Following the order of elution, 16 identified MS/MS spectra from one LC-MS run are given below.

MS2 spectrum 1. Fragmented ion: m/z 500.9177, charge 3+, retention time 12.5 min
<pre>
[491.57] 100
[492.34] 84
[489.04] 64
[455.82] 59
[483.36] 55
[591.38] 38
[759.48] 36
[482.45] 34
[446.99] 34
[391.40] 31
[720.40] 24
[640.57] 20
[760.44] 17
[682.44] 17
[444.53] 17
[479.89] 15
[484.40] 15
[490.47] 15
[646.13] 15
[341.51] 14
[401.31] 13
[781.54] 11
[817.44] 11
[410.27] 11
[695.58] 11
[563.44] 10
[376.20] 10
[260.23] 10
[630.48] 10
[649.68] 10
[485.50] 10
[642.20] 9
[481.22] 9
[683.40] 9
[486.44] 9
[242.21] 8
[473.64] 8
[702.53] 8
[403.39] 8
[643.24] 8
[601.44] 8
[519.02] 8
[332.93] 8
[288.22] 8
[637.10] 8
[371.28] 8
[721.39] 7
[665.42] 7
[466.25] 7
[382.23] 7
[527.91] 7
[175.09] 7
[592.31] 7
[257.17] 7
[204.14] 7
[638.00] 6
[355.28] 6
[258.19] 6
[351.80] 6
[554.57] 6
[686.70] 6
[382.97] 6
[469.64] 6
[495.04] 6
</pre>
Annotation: y2 +GK 204.14, y4 +GD 376.20, y7 +SGA 591.38, y8 +E 720.40, y9++ +V 410.27, y11++ +AA 481.22, b7 682.44, b8 +V 781.54, b8++ 391.40, b9++ +E 455.82, b11++ +SG 527.91, b12++ +A 563.44, b14++ +GD 649.68, y8-H2O++ 351.80, y9-H2O++ 401.31, b7-NH3 665.42, b9-H2O++ 446.99, b10-H2O++ 490.47, b14-H2O++ 640.57, y7 13C 592.31, b7 13C 683.40, y8 13C 721.39
Sequence: QARPSAAVESGAGDGK
Estimated probability: 99%
Competing matches: none
PTMs: none; Precursor mass error: -1.0 ppm; Explained intensity: 34%; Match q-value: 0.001; Order not fixed by the main ion series: Q1-S5, S10-G11, G13-D14, G15-K16

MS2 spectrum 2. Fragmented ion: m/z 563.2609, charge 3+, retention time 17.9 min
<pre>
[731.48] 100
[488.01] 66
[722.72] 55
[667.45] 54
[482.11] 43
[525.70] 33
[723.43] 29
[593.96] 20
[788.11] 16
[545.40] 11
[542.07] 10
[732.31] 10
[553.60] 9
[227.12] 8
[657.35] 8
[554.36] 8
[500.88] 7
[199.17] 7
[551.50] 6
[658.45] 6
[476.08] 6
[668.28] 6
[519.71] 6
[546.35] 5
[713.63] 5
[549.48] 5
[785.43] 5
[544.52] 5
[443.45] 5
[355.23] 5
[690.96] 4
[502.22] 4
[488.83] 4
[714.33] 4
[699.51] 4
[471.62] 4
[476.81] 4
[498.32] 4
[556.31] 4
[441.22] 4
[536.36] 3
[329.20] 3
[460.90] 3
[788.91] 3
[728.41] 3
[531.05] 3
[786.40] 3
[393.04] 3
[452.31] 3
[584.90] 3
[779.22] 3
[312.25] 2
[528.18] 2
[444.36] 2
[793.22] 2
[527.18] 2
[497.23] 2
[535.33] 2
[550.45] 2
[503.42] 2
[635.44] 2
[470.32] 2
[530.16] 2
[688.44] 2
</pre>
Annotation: y2 +HR 312.25, y3 +E 441.22, y5 +TD 657.35, y6 +A 728.41, y11++ 593.96, y12++ +M(+15.99) 667.45, y13++ +Q 731.48, y13+++ 488.01, y14++ +L 788.11, y14+++ 525.70, b2 +IL 227.12, b3 +Q 355.23, b4 +M(+15.99) 502.22, a2 199.17, a5 545.40
Sequence: ILQM(+15.99)ADNTGATDEHR
Estimated probability: 99%
Competing matches: none
PTMs: oxidation on M4; Precursor mass error: -1.3 ppm; Explained intensity: 52%; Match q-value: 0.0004; Order not fixed by the main ion series: A5-G9, T11-D12, H14-R15

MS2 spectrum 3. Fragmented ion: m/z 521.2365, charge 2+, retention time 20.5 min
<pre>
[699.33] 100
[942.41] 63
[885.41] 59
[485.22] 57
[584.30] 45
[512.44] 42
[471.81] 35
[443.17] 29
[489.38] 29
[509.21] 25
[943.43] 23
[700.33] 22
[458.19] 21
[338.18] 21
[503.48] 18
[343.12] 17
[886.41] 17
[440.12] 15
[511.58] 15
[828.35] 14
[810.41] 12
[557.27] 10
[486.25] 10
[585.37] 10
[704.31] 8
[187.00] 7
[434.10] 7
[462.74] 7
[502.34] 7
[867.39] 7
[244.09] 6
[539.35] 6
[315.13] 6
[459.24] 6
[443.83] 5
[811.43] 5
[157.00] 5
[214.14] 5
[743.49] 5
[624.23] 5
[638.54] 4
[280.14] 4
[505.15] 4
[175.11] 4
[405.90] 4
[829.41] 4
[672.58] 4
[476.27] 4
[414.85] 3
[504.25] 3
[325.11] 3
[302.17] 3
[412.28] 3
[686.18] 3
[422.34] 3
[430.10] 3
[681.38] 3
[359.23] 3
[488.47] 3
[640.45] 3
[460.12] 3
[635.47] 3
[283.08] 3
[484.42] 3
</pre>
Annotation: y1 +R 175.11, y2 +Y 338.18, y3 +M(+15.99) 485.22, y4 +V 584.30, y5 +D 699.33, y6 +E 828.35, y7 +G 885.41, y7++ 443.17, y8 +G 942.41, y8++ 471.81, b3 +VGG 214.14, b4 +E 343.12, b5 +D 458.19, b6 +V 557.27, b7 +M(+15.99) 704.31, y5-H2O 681.38, y6-H2O 810.41, b4-H2O 325.11, b5-H2O 440.12, b6-H2O 539.35, a4 315.13, p-H2O++ 512.44, b5 13C 459.24, y3 13C 486.25, y4 13C 585.37, y5 13C 700.33, y6 13C 829.41, y7 13C 886.41, y8 13C 943.43
Sequence: VGGEDVM(+15.99)YR
Estimated probability: 99%
Competing matches: none
PTMs: oxidation on M7; Precursor mass error: -1.2 ppm; Explained intensity: 75%; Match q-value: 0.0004; Order not fixed by the main ion series: none

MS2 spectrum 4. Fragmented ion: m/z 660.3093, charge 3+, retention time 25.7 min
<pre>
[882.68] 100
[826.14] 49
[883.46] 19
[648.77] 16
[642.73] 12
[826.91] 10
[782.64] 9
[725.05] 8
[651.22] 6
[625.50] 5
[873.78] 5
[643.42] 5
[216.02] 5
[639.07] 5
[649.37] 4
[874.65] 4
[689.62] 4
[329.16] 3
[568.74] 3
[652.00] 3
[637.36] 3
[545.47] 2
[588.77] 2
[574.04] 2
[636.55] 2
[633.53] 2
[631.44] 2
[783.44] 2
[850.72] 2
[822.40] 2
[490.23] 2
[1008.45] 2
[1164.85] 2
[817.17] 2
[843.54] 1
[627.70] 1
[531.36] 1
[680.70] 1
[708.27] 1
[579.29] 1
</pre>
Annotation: y5 637.36, y9 1008.45, y10++ +K 568.74, y12++ +QL 689.62, y13++ +A 725.05, y14++ +D 782.64, y15++ +S 826.14, y16++ +L 882.68, y16+++ 588.77, b2 +SQ 216.02, b3 +L 329.16, b12++ 636.55
Sequence: SQLSDAQLKGENAM(+15.99)EEGR
Estimated probability: 99%
Competing matches: none
PTMs: oxidation on M14; Precursor mass error: -0.1 ppm; Explained intensity: 61%; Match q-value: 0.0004; Order not fixed by the main ion series: S1-Q2, Q7-L8, G10-N12, M14-R18

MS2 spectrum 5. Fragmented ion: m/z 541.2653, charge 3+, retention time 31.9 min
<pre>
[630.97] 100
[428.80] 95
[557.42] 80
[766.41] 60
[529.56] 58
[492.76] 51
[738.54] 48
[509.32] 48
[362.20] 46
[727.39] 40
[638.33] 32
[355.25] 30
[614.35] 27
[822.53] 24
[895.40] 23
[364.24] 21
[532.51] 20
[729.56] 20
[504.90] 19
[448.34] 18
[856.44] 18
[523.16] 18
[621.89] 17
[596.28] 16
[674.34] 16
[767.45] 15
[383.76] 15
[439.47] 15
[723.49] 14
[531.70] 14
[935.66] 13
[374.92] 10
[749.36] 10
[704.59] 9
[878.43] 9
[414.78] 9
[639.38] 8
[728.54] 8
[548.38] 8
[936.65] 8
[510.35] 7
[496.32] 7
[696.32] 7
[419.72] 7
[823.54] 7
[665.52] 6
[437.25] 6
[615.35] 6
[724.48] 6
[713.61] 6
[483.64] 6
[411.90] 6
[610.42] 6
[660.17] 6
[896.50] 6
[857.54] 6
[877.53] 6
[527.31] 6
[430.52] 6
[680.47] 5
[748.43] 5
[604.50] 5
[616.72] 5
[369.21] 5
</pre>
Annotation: y3 +SQK 362.20, y4 +F 509.32, y5 +E 638.33, y6 +Q 766.41, y6++ 383.76, y7 +E 895.40, y7++ 448.34, y8++ +L 504.90, b5 527.31, b6 +S 614.35, b7 +L 727.39, b7++ 364.24, b8 +E 856.44, b8++ 428.80, b9++ +Q 492.76, b10++ +E 557.42, b11++ +F 630.97, b12++ +S 674.34, b13++ +Q 738.54, y6-H2O 748.43, y6-NH3 749.36, y7-NH3 878.43, b6-H2O 596.28, b7-H2O++ 355.25, b11-H2O++ 621.89, b13-H2O++ 729.56, y4 13C 510.35, b6 13C 615.35, y5 13C 639.38, b7 13C 728.54, y6 13C 767.45, b8 13C 857.54, y7 13C 896.50
Sequence: RPSDASLEQEFSQK
Estimated probability: 99%
Competing matches: none
PTMs: none; Precursor mass error: -0.2 ppm; Explained intensity: 74%; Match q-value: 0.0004; Order not fixed by the main ion series: R1-A5

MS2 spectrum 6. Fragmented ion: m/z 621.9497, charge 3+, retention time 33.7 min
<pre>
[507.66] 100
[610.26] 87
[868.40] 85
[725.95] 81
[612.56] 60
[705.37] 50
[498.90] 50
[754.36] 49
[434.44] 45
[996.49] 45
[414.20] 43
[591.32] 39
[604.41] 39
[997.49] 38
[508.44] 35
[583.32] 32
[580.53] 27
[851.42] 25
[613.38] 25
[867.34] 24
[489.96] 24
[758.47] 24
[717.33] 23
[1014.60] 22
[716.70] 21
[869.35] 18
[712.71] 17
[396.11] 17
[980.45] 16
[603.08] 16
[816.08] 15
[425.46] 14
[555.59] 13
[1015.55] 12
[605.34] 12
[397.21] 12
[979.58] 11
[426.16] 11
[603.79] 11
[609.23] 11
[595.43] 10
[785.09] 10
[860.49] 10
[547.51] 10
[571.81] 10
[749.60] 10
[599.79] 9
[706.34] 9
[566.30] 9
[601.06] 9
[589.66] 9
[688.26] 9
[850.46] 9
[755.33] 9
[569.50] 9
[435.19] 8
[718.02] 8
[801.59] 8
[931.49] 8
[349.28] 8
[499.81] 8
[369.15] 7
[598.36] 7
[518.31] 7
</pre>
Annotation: y3 +DSK 349.28, y6 +GNA 591.32, y7 +N 705.37, y8++ +Y 435.19, y11++ +NLE 612.56, y13++ +PE 725.95, b4 414.20, b7 +PEN 754.36, b8++ +L 434.44, b9 +E 996.49, b9++ 498.90, b10++ +Y 580.53, b14++ 758.47, b15++ +D 816.08, y9-NH3 980.45, y8 or y16++ 868.40, y7 13C 706.34, b7 13C 755.33
Sequence: QGEVPENLEYNGNADSK
Estimated probability: 99%
Competing matches: none
PTMs: none; Precursor mass error: -0.5 ppm; Explained intensity: 44%; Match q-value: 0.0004; Order not fixed by the main ion series: Q1-V4, P5-E6, G12-A14, S16-K17

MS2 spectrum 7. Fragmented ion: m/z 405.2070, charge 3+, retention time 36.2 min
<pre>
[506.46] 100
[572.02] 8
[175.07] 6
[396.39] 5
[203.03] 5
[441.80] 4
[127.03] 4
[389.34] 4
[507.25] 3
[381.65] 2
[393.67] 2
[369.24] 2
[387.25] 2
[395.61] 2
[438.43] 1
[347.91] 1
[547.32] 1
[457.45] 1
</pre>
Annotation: y9++ 506.46, y10++ +M 572.02, y10+++ 381.65, b2 +AM 203.03, a2 175.07
Sequence: AMGMELHISPK
Estimated probability: 90%
Competing matches: none
PTMs: none; Precursor mass error: -0.3 ppm; Explained intensity: 80%; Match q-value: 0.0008; Order not fixed by the main ion series: G3-K11

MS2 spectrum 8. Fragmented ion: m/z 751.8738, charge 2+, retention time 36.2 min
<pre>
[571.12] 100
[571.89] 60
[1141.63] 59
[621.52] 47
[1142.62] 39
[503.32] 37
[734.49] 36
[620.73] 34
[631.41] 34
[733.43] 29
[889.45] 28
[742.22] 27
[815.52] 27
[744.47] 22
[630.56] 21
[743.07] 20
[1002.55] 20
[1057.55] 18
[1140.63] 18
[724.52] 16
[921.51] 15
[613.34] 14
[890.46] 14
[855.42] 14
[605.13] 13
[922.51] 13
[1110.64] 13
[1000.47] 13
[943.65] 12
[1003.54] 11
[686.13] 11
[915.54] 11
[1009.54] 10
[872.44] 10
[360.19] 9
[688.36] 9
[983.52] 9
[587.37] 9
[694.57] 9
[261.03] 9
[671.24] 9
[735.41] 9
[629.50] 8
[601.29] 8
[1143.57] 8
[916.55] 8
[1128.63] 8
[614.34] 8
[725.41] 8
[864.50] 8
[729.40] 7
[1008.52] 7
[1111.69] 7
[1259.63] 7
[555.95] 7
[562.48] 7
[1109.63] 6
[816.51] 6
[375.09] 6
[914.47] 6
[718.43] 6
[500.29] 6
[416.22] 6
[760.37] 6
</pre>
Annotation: y3 +IQR 416.22, y4 +S 503.32, y5 +Q 631.41, y6 +L 744.47, y7 +A 815.52, y8 +Q 943.65, y9 +N 1057.55, y10 +A 1128.63, y11++ +E 629.50, b3 +MNE 375.09, b6 +ANQ 688.36, b8 +AL 872.44, b9 +Q 1000.47, y5-H2O 613.34, y10-H2O 1110.64, y10-H2O++ 555.95, b6-NH3 671.24, b8-NH3 855.42, b9-NH3 983.52, y7 13C 816.51
Sequence: MNEANQALQSIQR
Estimated probability: 99%
Competing matches: none
PTMs: none; Precursor mass error: +1.5 ppm; Explained intensity: 26%; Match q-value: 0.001; Order not fixed by the main ion series: M1-N2, I11-R13

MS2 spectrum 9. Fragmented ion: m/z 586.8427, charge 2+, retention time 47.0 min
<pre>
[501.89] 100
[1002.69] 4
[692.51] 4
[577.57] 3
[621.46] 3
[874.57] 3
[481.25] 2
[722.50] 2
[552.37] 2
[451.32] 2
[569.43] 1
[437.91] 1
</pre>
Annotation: y3 +YIR 451.32, y5 +GI 621.46, y6 +A 692.51, y9 +PNV 1002.69, y9++ 501.89, b5 481.25, b6 +A 552.37, b8 +GI 722.50
Sequence: AVPNVAGIYIR
Estimated probability: 90%
Competing matches: none
PTMs: none; Precursor mass error: -0.4 ppm; Explained intensity: 94%; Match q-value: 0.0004; Order not fixed by the main ion series: A1-V2, P3-V5, G7-I8, Y9-R11

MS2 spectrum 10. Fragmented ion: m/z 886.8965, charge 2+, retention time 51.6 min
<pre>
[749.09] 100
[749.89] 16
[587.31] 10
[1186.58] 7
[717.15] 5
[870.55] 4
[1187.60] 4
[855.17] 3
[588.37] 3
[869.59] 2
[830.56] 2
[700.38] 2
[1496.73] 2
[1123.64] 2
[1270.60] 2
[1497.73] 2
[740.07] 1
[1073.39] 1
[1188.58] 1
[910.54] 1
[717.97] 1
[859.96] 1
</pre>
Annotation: y5 587.31, y6 +L 700.38, y12++ 749.09, b9 1186.58, y5 13C 588.37, b9 13C 1187.60
Sequence: LYPEFM(+15.99)M(+15.99)ELPDAER
Estimated probability: 90%
Competing matches: none
PTMs: oxidation on M6 and oxidation on M7; Precursor mass error: -0.7 ppm; Explained intensity: 73%; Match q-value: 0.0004; Order not fixed by the main ion series: L1-Y2, P3-E8, P10-R14

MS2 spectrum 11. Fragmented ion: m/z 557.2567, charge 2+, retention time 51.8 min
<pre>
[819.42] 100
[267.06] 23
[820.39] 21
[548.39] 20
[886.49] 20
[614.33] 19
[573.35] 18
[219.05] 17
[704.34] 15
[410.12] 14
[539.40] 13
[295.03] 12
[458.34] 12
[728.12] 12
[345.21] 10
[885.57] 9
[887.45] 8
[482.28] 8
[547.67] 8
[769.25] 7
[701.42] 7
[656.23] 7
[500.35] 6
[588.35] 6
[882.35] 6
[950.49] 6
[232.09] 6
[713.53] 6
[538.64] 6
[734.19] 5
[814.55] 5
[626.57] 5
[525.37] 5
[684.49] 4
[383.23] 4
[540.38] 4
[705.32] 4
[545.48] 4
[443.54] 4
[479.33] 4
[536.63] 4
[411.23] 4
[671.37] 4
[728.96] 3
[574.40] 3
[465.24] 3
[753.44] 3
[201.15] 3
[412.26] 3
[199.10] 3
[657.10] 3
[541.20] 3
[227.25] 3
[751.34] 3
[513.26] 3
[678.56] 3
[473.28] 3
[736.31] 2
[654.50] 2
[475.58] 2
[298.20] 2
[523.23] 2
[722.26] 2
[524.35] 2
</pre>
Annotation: y2 +GR 232.09, y3 +I 345.21, y4 +I 458.34, y5 +D 573.35, y6 +M 704.34, y7 +D 819.42, y8 +M 950.49, b2 +YM 295.03, b3 +D 410.12, b4 +M 541.20, b5 +D 656.23, b6 +I 769.25, b7 +I 882.35, b4-H2O 523.23, b6-H2O 751.34, a2 267.06, p-H2O++ 548.39, b3 13C 411.23, y5 13C 574.40, b5 13C 657.10, y6 13C 705.32, y7 13C 820.39
Sequence: YMDMDIIGR
Estimated probability: 99%
Competing matches: none
PTMs: none; Precursor mass error: -0.5 ppm; Explained intensity: 55%; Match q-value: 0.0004; Order not fixed by the main ion series: G8-R9

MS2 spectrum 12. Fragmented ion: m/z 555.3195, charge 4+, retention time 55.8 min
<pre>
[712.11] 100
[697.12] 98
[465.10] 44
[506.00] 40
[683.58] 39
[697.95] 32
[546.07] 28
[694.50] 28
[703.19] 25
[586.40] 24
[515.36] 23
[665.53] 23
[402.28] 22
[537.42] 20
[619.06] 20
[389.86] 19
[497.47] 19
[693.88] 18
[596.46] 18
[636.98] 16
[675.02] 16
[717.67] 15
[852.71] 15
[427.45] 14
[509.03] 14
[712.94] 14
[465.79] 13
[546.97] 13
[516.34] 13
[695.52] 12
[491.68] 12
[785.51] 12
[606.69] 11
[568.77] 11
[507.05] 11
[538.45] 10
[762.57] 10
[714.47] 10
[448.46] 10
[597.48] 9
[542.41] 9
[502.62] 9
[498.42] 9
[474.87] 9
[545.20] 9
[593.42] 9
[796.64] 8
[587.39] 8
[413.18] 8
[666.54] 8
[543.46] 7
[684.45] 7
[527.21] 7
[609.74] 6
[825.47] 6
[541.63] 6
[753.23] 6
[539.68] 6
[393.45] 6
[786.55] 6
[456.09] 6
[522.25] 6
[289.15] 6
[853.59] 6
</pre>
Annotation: y2 +NR 289.15, y3 +L 402.28, y4 +I 515.36, y5 +A 586.40, y6 +Q 714.47, y7 +A 785.51, y7++ 393.45, y9++ +PQ 506.00, y11++ +EP 619.06, y12++ +E 683.58, y13++ +G 712.11, b5 497.47, b6 +V 596.46, b8 +SL 796.64, b9++ +G 427.45, b14++ 717.67, b15++ +A 753.23, b17++ or y16-H2O++ 852.71, y5 13C 587.39, y7 13C 786.55
Sequence: KLLAAVSLGEEPPQAQAILNR
Estimated probability: 99%
Competing matches: none
PTMs: none; Precursor mass error: +0.4 ppm; Explained intensity: 38%; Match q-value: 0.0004; Order not fixed by the main ion series: K1-A5, S7-L8, E11-P12, P13-Q14, N20-R21

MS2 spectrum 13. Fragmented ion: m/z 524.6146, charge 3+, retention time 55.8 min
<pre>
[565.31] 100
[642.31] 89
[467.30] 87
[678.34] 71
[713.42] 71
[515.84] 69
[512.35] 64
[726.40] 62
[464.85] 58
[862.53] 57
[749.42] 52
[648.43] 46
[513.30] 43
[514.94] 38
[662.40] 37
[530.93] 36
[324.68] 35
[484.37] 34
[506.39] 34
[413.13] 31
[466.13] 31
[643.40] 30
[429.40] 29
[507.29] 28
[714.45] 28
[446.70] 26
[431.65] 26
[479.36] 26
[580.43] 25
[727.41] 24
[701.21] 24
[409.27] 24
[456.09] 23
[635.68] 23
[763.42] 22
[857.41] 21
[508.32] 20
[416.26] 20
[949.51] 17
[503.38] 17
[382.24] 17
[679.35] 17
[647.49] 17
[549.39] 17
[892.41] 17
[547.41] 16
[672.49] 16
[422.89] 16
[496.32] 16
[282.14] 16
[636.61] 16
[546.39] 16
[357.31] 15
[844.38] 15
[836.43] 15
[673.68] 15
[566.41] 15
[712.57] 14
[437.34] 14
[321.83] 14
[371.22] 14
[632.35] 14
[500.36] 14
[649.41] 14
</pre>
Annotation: y5 648.43, y6 +D 763.42, y9++ +PEA 530.93, y10++ +V 580.43, b4 413.13, b5 +V 512.35, b13++ 713.42, y3-NH3 371.22, b3-H2O 282.14, y5 13C 649.41
Sequence: GLEIVPEADPYQLK
Estimated probability: 90%
Competing matches: none
PTMs: none; Precursor mass error: -1.5 ppm; Explained intensity: 17%; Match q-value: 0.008; Order not fixed by the main ion series: G1-I4, P6-A8, P10-L13

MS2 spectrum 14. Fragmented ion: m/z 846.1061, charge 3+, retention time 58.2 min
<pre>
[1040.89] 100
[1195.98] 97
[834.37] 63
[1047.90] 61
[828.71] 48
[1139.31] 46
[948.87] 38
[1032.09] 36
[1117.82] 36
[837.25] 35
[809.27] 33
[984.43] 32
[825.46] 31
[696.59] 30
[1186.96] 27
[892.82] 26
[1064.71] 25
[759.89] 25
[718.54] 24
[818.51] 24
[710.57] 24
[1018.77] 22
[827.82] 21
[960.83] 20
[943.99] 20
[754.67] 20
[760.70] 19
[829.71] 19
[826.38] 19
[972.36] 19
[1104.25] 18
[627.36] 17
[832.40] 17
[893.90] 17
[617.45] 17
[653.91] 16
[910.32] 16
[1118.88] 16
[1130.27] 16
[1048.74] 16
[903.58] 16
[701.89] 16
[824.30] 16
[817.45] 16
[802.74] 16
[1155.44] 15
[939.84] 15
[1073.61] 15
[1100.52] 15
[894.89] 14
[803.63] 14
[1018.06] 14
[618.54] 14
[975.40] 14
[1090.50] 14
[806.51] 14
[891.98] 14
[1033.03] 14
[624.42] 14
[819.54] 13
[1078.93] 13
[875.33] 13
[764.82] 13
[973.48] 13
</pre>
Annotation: y6 617.45, y7 +T 718.54, y9 +GQ 903.58, y10 +D 1018.77, y11 +V 1117.82, y19++ 948.87, y20++ +A 984.43, y21++ +L 1040.89, y22++ +V 1090.50, b8 754.67, b14++ 653.91, b15++ +I 710.57, b19++ 910.32, b20++ +T 960.83, b24++ 1139.31, b25++ +I 1195.98, b18-H2O++ 837.25, y11 13C 1118.88
Sequence: GDANVLALTDAGHAIVDGQTSQAAIK
Estimated probability: 99%
Competing matches: none
PTMs: none; Precursor mass error: +1.4 ppm; Explained intensity: 38%; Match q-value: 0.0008; Order not fixed by the main ion series: G1-N4, T9-A14, G18-Q19, S21-A24

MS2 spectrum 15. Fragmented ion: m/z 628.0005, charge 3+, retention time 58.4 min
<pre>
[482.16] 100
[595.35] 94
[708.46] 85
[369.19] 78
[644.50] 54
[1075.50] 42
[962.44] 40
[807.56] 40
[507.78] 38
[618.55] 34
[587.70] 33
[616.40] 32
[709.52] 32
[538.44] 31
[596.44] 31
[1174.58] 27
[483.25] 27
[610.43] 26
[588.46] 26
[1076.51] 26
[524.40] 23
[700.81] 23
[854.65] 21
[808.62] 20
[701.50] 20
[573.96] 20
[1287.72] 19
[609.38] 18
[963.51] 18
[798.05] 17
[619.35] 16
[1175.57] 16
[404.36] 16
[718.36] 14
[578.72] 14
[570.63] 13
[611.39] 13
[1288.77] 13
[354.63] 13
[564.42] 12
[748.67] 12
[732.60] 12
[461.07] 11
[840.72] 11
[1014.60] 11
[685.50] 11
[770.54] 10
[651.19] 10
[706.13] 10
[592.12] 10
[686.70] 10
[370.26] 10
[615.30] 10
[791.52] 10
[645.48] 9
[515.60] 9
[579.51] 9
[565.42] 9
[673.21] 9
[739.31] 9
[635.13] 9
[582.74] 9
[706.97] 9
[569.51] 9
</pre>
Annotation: y3 +GHR 369.19, y5 +IL 595.35, y6 +L 708.46, y7 +V 807.56, y7++ 404.36, y10++ +EDI 582.74, y14++ 798.05, b6 718.36, b8 +ED 962.44, b9 +I 1075.50, b9++ 538.44, b10 +V 1174.58, b10++ 587.70, b11 +L 1287.72, b11++ 644.50, b12++ +I 700.81, b15++ +LGH 854.65, y10-H2O++ 573.96, y8++ or y12+++ 461.07, y4 or b8++ 482.16, y3 13C 370.26, y5 13C 596.44, y6 13C 709.52, y7 13C 808.62, b8 13C 963.51, b9 13C 1076.51, b10 13C 1175.57, b11 13C 1288.77
Sequence: MRDVTDEDIVLILGHR
Estimated probability: 99%
Competing matches: none
PTMs: none; Precursor mass error: +1.0 ppm; Explained intensity: 64%; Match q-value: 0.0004; Order not fixed by the main ion series: M1-R2, D3-D6, E7-D8, G14-H15

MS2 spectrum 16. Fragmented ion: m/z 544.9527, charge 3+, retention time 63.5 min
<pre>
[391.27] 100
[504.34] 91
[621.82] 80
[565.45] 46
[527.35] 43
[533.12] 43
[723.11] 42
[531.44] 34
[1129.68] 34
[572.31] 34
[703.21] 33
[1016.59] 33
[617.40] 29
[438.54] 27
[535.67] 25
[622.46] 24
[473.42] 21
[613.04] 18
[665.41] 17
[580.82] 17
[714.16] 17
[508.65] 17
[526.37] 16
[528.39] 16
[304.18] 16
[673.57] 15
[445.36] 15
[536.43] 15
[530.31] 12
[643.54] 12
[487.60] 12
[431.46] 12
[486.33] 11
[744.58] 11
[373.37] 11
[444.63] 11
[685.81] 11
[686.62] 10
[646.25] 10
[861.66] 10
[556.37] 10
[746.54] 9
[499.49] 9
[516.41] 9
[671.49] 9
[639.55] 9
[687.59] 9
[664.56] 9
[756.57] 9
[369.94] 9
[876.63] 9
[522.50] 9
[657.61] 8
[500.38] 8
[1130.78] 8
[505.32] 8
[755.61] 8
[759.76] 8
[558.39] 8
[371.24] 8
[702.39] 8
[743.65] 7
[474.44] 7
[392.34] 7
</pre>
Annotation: y2 +ER 304.18, y3 +S 391.27, y4 +L 504.34, y5 +L 617.40, y6 +E 746.54, y7++ +D 431.46, y9++ +SL 531.44, y10++ +V 580.82, y12++ +GQ 673.57, y13++ +V 723.11, b5 473.42, b6 +V 572.31, b9++ +SLD 444.63, b10 +E 1016.59, b11 +L 1129.68, b11++ 565.45, b12++ +L 621.82, b13++ +S 665.41, y4-H2O 486.33, b11-H2O++ 556.37, b12-H2O++ 613.04, y3 13C 392.34, b5 13C 474.44, y4 13C 505.32, b11 13C 1130.78
Sequence: STVGQVSLDELLSER
Estimated probability: 99%
Competing matches: none
PTMs: none; Precursor mass error: -0.2 ppm; Explained intensity: 57%; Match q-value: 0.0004; Order not fixed by the main ion series: S1-T2, G4-Q5, S7-L8, E14-R15

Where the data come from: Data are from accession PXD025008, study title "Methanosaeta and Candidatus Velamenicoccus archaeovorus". Metaproteomics of a methanogenic limonene-degrading enrichment culture containing Methanosaeta and the Omnitrophica (OP3) epibiont Candidatus Velamenicoccus archaeovorus, to study its predatory metabolism. Two replicate cultures were split by differential centrifugation into three cell fractions (10kS cells, 100S aggregates, 100S cells), each separated by SDS-PAGE into 10 gel slices. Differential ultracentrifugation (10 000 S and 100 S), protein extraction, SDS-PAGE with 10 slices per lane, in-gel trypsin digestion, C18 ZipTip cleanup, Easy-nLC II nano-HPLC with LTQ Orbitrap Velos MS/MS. Sample details: run type: fraction series; organism: Methanosaeta and Candidatus Velamenicoccus archaeovorus (enrichment culture); material: cells; medium: methanogenic medium with limonene as carbon source; fraction: gel slice 10. Enzymatic digestion was performed using trypsin. Which instrument and fragmentation? LTQ Orbitrap Velos and CID. Fragment masses are of low resolution, good to about 0.5 m/z.